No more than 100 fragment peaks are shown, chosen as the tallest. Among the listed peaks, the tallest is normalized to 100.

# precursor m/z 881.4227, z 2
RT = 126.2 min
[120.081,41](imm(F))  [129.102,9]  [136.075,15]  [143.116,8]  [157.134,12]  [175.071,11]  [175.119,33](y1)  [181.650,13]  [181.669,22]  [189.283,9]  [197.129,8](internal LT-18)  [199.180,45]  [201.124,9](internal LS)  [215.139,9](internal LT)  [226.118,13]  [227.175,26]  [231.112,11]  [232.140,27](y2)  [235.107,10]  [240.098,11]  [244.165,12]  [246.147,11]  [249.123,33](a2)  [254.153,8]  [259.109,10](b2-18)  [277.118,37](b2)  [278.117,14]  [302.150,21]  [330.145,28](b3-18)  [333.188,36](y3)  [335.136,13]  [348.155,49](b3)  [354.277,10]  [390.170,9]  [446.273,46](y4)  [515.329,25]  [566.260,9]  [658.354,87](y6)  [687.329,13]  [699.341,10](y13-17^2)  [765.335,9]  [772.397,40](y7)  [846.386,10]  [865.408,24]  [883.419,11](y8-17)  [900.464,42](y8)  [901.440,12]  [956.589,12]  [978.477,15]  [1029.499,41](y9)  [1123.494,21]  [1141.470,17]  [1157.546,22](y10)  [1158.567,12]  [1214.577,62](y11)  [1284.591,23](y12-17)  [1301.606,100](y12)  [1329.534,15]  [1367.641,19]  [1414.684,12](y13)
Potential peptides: {"EFALSGQEQNPDLTGR": "99%"}
Mods: none | Molecular formula: C74H116N22O28 | Monoisotopic mass: 1760.8329 Da | Precursor error: -1.2 ppm | From protein: KsdD-like steroid dehydrogenase Rv0785 (Rv0785, P71838) | Residues: 365-380 | Taxon: Mycobacterium tuberculosis

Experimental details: Sample origin: Mycobacterium tuberculosis H37Rv. The digesting enzyme was trypsin. Data were collected on Orbitrap Eclipse.